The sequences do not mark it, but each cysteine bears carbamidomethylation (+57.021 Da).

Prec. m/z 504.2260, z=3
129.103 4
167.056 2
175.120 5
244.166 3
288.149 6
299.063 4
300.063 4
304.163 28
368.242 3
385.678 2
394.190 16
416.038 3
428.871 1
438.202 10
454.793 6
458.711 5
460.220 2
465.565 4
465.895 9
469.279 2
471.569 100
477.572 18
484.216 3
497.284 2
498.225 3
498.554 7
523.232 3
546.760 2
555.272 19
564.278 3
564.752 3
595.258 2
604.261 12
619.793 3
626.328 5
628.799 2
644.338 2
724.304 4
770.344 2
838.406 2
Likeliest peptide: KRT(ph)EEPDRDER (99%)
Modifications: phosphorylation on T3 | Calculated mass: 1509.6573 Da | Precursor error: -0.7 ppm | Neutral mass: 1509.656 Da | Residues the ladder does not order: K1-T3, P6-D7, R8-D9
Marked peaks: 471.569 precursor-H3PO4+++, 304.163 y2, 555.272 b9-H3PO4++, 394.190 y6++, 604.261 b9++, 498.554 precursor-NH3+++, 288.149 y4++, 175.120 y1, 458.711 y7++, 626.328 b5-H3PO4, 724.304 b5, 564.752 y9-H3PO4++, 484.216 int PDRD, 523.232 y8++, 498.225 precursor-H2O+++, 619.793 b10-H3PO4++, 368.242 b3-H3PO4, 497.284 b4-H3PO4, 770.344 y6-NH3, 838.406 b7-H3PO4, 385.678 y6-NH3++, 595.258 b4

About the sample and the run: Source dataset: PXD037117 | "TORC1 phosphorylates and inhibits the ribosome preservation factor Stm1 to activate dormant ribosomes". The study's record names Saccharomyces cerevisiae and Homo sapiens. The sample: extract: phosphopeptides (Fe(III)-IMAC enrichment). MS instrument: Orbitrap Fusion Lumos.